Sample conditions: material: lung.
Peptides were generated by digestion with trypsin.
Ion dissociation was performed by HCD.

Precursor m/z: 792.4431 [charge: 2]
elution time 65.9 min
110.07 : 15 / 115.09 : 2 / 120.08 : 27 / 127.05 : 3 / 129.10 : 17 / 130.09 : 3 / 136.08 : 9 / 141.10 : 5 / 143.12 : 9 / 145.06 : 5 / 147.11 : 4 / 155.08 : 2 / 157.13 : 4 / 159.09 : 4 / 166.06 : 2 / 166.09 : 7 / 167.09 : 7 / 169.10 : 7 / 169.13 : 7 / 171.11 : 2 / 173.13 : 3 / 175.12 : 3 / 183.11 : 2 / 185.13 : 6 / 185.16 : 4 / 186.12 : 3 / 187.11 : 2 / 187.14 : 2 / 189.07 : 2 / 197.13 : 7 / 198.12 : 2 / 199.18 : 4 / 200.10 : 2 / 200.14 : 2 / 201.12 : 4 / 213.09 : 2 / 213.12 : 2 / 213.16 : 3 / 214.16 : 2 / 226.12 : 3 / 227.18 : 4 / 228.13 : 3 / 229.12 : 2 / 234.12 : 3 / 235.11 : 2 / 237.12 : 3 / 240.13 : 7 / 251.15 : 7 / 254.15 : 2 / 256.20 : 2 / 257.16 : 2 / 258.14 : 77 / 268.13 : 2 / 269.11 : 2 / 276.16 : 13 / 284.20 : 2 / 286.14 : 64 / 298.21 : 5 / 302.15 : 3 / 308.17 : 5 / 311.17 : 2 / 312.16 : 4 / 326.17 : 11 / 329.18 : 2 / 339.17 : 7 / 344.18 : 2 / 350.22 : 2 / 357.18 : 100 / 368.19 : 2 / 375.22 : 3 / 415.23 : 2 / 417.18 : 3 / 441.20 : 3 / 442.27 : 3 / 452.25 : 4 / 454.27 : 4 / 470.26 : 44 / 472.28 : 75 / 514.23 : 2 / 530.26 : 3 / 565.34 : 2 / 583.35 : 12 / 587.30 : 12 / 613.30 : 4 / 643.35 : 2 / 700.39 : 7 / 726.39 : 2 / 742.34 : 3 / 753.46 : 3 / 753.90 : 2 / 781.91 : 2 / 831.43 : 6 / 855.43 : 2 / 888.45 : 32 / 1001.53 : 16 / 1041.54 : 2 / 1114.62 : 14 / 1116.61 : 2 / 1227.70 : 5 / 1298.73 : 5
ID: (+57.02)-DLAILLGMLDPVEK 70%
Matched peaks:
ion	m/z
y1-H2O	129.10
y1-NH3	130.09
internal LG-CO	143.12
a1	145.06
y1	147.11
internal LA-CO	157.13
internal PV-CO	169.13
internal LG	171.11
internal LA	185.13
internal GM	189.07
internal PV	197.13
internal IL-CO	199.18
internal LD-CO	201.12
internal DP	213.09
internal IL	227.18
internal LD	229.12
a2	258.14
b2-H2O	268.13
y2	276.16
internal LLG	284.20
b2	286.14
internal LAI	298.21
internal LGM	302.15
internal DPV	312.16
internal LDP	326.17
a3	329.18
b3-H2O	339.17
b3	357.18
y3	375.22
internal LLGM	415.23
internal GMLD	417.18
internal DPVE	441.20
a4	442.27
b4-H2O	452.25
y4-H2O	454.27
b4	470.26
y4	472.28
b5-H2O	565.34
b5	583.35
y5	587.30
y6	700.39
b7	753.46
y7	831.43
y8	888.45
y9	1001.53
y10	1114.62
y11	1227.70
y12	1298.73